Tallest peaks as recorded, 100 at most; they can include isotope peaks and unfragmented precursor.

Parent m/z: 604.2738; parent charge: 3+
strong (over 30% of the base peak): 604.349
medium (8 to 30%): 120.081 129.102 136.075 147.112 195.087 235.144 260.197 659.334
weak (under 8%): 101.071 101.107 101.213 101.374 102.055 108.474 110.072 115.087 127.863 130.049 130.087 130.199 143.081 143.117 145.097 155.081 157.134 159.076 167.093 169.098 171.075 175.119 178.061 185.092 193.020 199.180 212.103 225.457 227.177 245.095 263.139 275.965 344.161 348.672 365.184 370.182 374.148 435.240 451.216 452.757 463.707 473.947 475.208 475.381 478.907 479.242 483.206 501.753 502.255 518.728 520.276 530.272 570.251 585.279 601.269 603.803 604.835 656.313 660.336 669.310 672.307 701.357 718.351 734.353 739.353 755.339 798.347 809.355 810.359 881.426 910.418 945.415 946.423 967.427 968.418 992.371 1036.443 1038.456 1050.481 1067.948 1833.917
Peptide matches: no reliable match
Neutral mass: 1809.800 Da

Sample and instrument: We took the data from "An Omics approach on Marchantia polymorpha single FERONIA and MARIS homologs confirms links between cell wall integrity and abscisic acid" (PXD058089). The biological source of the sample is Marchantia polymorpha. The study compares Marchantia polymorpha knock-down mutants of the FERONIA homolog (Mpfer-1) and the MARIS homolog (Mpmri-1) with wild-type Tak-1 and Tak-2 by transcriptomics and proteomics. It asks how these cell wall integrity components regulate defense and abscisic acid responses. Experimental condition: run type: fraction series; material: thallus with rhizoids; pooled conditions: Tak-1, Tak-2, Mpfer-1, Mpmri-1; extract: strong cation exchange fractionation; fraction: SCX fraction 8. Proteolysis: trypsin. Setup: Q Exactive Plus, HCD.